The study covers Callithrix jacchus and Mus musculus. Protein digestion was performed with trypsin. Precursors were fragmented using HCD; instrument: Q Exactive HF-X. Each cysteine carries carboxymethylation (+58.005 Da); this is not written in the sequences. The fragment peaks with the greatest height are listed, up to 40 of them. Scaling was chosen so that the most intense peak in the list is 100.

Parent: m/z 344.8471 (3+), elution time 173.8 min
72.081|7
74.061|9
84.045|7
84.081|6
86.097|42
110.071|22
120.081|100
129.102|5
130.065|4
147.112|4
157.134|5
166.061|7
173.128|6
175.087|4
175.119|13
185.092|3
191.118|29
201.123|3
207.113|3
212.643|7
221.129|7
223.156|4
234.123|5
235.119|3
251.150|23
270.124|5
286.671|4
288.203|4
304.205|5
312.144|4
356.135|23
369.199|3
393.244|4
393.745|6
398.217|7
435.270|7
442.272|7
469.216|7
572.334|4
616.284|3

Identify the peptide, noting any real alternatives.
TFDPHFLR - 98%

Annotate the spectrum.
a_1	74.061
imm. L/I	86.097
imm. H	110.071
imm. F	120.081
y_1	175.119
a_2	221.129
int. PH	235.119
y_4^2	286.671
y_2	288.203
int. HFL	398.217
y_3	435.270
y_4	572.334

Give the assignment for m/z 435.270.
The peak at m/z 435.270 is the ion y_3, which here means the last 3 residues (FLR), charge 1+.

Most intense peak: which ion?
m/z 120.081 is imm. F: the immonium ion of phenylalanine.